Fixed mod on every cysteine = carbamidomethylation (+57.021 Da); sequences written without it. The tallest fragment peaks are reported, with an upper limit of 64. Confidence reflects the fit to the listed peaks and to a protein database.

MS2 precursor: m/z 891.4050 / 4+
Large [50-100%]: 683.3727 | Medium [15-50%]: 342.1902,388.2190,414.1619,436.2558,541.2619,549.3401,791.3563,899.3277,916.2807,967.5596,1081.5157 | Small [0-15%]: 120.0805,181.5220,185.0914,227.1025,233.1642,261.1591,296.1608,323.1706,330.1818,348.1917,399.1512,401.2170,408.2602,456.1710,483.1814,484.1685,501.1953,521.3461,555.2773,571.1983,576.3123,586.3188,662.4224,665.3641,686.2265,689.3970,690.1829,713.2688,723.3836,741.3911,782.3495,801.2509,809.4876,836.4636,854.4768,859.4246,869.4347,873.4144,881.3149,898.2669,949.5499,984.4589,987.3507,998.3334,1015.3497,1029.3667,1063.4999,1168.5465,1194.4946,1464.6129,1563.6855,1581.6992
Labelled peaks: imm. F = 120.0805, internal PS = 185.0914, internal PE = 227.1025, a2+ = 233.1642, b2+ = 261.1591, internal PPT = 296.1608, internal APGP = 323.1706, b3-H2O+ = 330.1818, y7++ = 342.1902, b3+ = 348.1917, y4+ = 388.2190, internal PDGE = 399.1512, b4-H2O+ = 401.2170, internal PSND = 414.1619, internal PGPAL = 436.2558, internal PEND = 456.1710, internal PSNDS = 501.1953, y11++ = 541.2619, internal PGPALL = 549.3401, internal PENDD = 571.1983, y6+ = 586.3188, y7-H2O+ = 665.3641, y7+ = 683.3727, internal PENDDD = 686.2265, b8-H2O+ = 723.3836, b8+ = 741.3911, y16-H2O++ = 782.3495, y16++ = 791.3563, b9-H2O+ = 836.4636, b9+ = 854.4768, y9+ = 869.4347, b10-H2O+ = 949.5499, b10+ = 967.5596, y10+ = 984.4589, y11-H2O+ = 1063.4999, y11+ = 1081.5157, y12+ = 1168.5465, y16-H2O+ = 1563.6855, y16+ = 1581.6992
Best candidate: IFSAPGPALLPENDDDDDVPSNDSPDGEPPTPSGK
How sure: 90%
Other contenders: none close
Modified residues: none
Theoretical neutral mass: 3561.5907 Da
Share of listed intensity explained: 75%
Protein: ABC transporter G member 7 (KIW84_065945, A0A9D5A819)
Taxon: Pisum sativum
Stretches of unproven order: I1-F2, A4-A8, P11-V19, P20-D23, G27-E28, P30-T31, P32-K35

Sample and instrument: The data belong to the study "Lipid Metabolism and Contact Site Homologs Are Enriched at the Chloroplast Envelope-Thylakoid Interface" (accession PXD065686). The sample was prepared from Lathyrus oleraceus. Conditions of this sample: material: chloroplast membrane fraction; extract: sucrose gradient membrane fraction, in-gel tryptic digest. enzyme=trypsin. Instrument for these spectra: Orbitrap Eclipse.